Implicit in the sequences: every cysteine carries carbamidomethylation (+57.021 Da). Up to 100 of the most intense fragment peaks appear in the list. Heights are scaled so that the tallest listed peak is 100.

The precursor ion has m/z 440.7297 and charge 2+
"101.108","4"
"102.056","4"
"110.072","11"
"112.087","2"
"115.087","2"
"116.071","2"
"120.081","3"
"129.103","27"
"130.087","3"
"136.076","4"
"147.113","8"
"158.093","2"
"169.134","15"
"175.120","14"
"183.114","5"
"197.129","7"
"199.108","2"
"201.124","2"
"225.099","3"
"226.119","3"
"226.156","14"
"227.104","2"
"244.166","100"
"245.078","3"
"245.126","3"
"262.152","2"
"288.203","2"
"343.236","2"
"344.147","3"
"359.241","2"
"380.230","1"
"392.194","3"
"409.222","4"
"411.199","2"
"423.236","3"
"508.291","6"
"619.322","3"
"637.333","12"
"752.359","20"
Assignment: KDEVFSR
Match probability: 0.99
Other contenders: none
Calculated mass: 879.4450 Da
Precursor error: -0.2 ppm
Intensity explained: 29%
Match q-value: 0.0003
Protein match: Acyl carrier protein, mitochondrial (nuo-12, P11943)
Protein's organism: Neurospora crassa
Residues the ladder does not order: none
Annotation:
101.108 → a1
102.056 → imm(E)
112.087 → imm(R-NH3)
120.081 → imm(F)
158.093 → y1-NH3
175.120 → y1
226.119 → b2-H2O
227.104 → b2-NH3
245.126 → y2-NH3
262.152 → y2
344.147 → DEV internal
392.194 → y3-NH3
409.222 → y3
508.291 → y4
619.322 → y5-H2O
637.333 → y5
752.359 → y6

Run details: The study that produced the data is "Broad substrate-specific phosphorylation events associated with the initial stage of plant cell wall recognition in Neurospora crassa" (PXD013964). The sample is from Neurospora crassa. Recorded for this sample: strain: FGSC 2489; genotype: wild type; medium: Vogel's salts, pre-grown on 2% sucrose; treatment: D-xylose; dose: 2 mM; time: 2 minute. Digested with trypsin. The experiment used Q Exactive as its mass spectrometer.